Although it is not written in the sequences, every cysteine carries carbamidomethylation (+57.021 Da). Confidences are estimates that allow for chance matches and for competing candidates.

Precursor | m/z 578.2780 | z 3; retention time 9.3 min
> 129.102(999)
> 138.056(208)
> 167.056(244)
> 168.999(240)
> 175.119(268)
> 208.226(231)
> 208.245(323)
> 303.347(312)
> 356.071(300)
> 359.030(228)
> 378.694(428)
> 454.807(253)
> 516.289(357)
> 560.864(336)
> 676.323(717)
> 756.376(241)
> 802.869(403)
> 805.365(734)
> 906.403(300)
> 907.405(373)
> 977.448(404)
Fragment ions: 175.119 y1, 378.694 b7^2+, 516.289 y5, 676.323 y6, 756.376 b7, 802.869 y15^2+, 805.365 y7, 906.403 y8, 977.448 y9
Best match: KGFQASHATECGGQVR
Chance of being right: 0.90
Chemical formula: C71H113N25O24S; Explained intensity: 49%; Protein's organism: Homo sapiens; Neutral mass: 1731.812 Da

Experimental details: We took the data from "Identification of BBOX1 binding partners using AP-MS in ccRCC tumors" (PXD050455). Source organism: Homo sapiens. Tumor lysates were ultracentrifuged and about 60 mg protein was immunoprecipitated with HA-agarose. Eluates in 8M urea were TCA-precipitated, reduced, alkylated, trypsin-digested and C18-desalted. Technical duplicates were run on Easy nLC 1200 with Q Exactive HF. Sample conditions: material: cell-derived xenograft tumor; extract: HA-agarose immunoprecipitate, tryptic digest. The protease used was trypsin. The measurements used Q Exactive HF as the mass spectrometer and HCD for fragmentation.